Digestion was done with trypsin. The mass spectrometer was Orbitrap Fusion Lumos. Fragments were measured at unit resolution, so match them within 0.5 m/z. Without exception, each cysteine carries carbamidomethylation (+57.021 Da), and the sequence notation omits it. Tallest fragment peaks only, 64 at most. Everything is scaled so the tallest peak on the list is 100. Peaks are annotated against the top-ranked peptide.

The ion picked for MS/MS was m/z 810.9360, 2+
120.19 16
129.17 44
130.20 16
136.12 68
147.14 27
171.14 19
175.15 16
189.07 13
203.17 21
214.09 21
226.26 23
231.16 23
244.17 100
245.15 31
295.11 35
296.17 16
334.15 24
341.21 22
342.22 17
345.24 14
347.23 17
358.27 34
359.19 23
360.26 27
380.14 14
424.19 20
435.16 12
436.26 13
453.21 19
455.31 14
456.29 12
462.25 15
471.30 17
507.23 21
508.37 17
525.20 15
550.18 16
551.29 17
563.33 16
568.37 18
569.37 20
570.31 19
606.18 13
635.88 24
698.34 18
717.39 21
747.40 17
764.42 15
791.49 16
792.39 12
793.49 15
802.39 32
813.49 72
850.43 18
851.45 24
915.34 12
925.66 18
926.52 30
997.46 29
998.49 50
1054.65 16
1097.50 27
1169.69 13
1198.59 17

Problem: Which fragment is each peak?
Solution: 147.14 is y1 +K; 244.17 is y2 +P; 358.27 is y3 +N; 471.30 is y4 +I; 925.66 is y8; 189.07 is b2 +ST; 453.21 is b4 +YT; 568.37 is b5 +D; 129.17 is y1-H2O; 226.26 is y2-H2O; 341.21 is y3-NH3; 698.34 is y6-NH3; 171.14 is b2-H2O; 334.15 is b3-H2O; 435.16 is b4-H2O; 550.18 is b5-H2O; 791.49 is b7-H2O; 802.39 is precursor-H2O++; 136.12 is immonium Y

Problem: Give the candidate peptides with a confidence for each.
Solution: STYTDKLPLMINPK, very strong, 99%